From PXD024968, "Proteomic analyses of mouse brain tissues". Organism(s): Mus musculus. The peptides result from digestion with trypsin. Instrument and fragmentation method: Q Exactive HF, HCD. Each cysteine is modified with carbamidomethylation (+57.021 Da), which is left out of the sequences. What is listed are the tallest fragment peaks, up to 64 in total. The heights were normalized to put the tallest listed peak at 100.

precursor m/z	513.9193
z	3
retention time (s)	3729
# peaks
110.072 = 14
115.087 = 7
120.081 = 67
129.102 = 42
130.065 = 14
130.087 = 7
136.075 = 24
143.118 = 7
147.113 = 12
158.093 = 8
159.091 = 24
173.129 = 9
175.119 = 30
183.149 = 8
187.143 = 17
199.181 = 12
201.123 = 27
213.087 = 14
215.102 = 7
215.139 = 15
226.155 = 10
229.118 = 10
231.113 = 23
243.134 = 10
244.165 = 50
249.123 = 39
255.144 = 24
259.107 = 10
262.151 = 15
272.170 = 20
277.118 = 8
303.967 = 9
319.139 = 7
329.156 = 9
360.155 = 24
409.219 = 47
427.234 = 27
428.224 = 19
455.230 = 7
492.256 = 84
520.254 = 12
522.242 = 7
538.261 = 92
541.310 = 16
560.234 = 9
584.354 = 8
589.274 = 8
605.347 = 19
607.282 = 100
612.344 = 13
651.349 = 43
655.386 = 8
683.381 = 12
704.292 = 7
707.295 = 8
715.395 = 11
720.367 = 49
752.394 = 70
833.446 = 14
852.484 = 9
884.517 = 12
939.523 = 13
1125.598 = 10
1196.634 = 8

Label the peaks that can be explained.
175.119 -> y1; 272.170 -> y2; 492.256 -> y4; 607.282 -> y5; 720.367 -> y6; 833.446 -> y7; 215.102 -> b2; 560.234 -> b6; 707.295 -> b7; 158.093 -> y1-NH3; 255.144 -> y2-NH3; 589.274 -> y5-H2O; 319.139 -> internal NGF; 120.081 -> immonium F; 136.075 -> immonium Y

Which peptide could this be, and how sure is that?
VDSSNGFLIDGYPR [very strong]
Another precursor seems to contribute: EFTLEFSR [z=2] - 262.151 -> y2; 277.118 -> b2; 409.219 -> y3; 538.261 -> y4; 651.349 -> y5; 752.394 -> y6